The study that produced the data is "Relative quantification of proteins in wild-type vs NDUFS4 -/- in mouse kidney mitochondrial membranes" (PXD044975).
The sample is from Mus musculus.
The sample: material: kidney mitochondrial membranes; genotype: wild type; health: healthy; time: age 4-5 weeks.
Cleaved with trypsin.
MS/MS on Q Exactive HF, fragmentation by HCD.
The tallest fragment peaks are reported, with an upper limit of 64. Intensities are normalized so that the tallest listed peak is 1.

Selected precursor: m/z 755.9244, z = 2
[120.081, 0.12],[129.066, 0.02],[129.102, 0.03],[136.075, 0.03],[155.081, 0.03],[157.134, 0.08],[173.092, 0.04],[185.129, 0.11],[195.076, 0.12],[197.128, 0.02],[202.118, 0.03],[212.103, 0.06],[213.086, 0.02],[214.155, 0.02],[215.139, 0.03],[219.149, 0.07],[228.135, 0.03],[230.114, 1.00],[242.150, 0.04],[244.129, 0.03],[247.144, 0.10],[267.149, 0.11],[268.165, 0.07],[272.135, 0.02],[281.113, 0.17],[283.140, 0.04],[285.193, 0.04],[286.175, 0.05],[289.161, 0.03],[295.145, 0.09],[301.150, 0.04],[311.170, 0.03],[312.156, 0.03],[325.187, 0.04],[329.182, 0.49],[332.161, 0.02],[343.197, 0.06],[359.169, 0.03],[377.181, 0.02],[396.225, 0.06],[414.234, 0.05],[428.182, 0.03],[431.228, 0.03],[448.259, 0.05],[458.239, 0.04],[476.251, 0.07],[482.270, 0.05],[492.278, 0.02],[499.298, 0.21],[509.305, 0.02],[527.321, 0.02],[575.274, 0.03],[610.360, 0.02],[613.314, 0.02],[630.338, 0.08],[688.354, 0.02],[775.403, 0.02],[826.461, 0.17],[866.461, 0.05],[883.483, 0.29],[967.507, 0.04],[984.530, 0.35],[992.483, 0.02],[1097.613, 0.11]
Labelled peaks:
  157.134 a2
  185.129 b2
  268.165 b3-H2O
  272.135 y2-NH3
  283.140 int(ATQ-H2O)
  286.175 b3
  289.161 y2
  301.150 int(ATQ)
  325.187 int(TQL-H2O)
  343.197 int(TQL)
  396.225 b4-H2O
  414.234 b4
  482.270 y4-NH3
  499.298 y4
  509.305 b5-H2O
  527.321 b5
  610.360 b6-H2O
  613.314 y5-NH3
  630.338 y5
  826.461 y7
  866.461 y8-NH3
  883.483 y8
  967.507 y9-NH3
  984.530 y9
  1097.613 y10
Top candidate: LATQLTGPVMPIRN
Probability: 99%
Lower-ranked matches: none
Cleavages seen: 9 of 13 | Source protein: Large ribosomal subunit protein eL13 (Rpl13, P47963) | Location: 146-159 | Protein's organism: Mus musculus | Neutral mass: 1509.834 Da